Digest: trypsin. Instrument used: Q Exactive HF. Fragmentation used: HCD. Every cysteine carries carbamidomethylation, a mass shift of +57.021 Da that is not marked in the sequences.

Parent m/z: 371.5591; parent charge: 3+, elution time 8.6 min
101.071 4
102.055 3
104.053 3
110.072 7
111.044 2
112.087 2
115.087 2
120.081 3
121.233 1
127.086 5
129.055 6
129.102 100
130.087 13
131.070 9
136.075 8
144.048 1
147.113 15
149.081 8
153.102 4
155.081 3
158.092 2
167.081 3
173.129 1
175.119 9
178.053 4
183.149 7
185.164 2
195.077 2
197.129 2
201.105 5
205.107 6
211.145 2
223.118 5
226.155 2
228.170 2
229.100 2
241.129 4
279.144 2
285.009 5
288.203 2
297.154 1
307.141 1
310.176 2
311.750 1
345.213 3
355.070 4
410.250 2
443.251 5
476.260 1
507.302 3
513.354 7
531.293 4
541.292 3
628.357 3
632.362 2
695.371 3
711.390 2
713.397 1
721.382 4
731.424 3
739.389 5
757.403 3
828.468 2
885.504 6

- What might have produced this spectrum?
  VKGPVRMPTK [0.99]

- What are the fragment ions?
  147.113 [y1 +K]; 345.213 [y3 +PT]; 476.260 [y4 +M]; 632.362 [y5 +R]; 731.424 [y6 +V]; 828.468 [y7 +P]; 885.504 [y8 +G]; 443.251 [y8^2+]; 507.302 [y9^2+ +K]; 228.170 [b2 +VK]; 129.102 [y1-H2O]; 130.087 [y1-NH3]; 211.145 [b2-NH3]; 104.053 [imm M]; 112.087 [imm R-NH3]